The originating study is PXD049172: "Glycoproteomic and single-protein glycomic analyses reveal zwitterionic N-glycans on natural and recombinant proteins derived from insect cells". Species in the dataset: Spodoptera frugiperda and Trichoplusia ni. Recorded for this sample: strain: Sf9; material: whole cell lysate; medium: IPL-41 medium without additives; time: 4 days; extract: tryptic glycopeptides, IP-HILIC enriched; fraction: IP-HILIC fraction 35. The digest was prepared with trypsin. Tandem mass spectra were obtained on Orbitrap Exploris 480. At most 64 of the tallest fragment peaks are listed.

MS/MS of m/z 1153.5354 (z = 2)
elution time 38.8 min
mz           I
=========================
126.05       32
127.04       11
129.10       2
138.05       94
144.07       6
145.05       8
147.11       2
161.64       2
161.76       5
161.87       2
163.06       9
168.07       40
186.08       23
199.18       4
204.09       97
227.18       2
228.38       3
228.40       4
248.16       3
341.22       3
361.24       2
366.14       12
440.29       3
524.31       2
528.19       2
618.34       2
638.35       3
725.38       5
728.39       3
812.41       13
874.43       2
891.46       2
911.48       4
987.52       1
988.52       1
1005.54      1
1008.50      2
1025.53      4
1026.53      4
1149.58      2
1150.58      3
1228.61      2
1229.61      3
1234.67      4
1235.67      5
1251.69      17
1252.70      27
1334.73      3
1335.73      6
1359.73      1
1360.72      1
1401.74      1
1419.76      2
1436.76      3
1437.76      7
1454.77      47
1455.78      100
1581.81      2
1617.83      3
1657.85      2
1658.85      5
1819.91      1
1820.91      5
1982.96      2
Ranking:
1. LLN(HexNAc2Hex4)VSSNYLTK: 90%
Elemental formula: C96H160N16O48
Calculated monoisotopic mass: 2305.0571 Da
Intensity explained: 61%
Cleavages seen: 9 of 10
Precursor neutral mass: 2305.056 Da
Residues the ladder does not order: none
What each peak is: 204.09 HexNAc | 138.05 HexNAc fragment | 1454.77 Y1 | 168.07 HexNAc-2H2O | 186.08 HexNAc-H2O | 1251.69 Y0 | 812.41 y7 | 366.14 HexHexNAc | 144.07 HexNAc fragment | 725.38 y6 | 199.18 a2 | 911.48 y8 | 1026.53 y9 M+1 | 1025.53 y9 | 248.16 y2 | 440.29 b4 | 341.22 b3 | 728.39 b7 | 638.35 y5 | 524.31 y4 | 891.46 b8 | 874.43 b8-NH3 | 227.18 b2 | 1008.50 y9-NH3 | 1657.85 Y2 | 528.19 Hex2HexNAc | 361.24 y3 | 129.10 y1-H2O | 147.11 y1 | 988.52 b9-NH3 M+1 | 1819.91 Y3 | 987.52 b9-NH3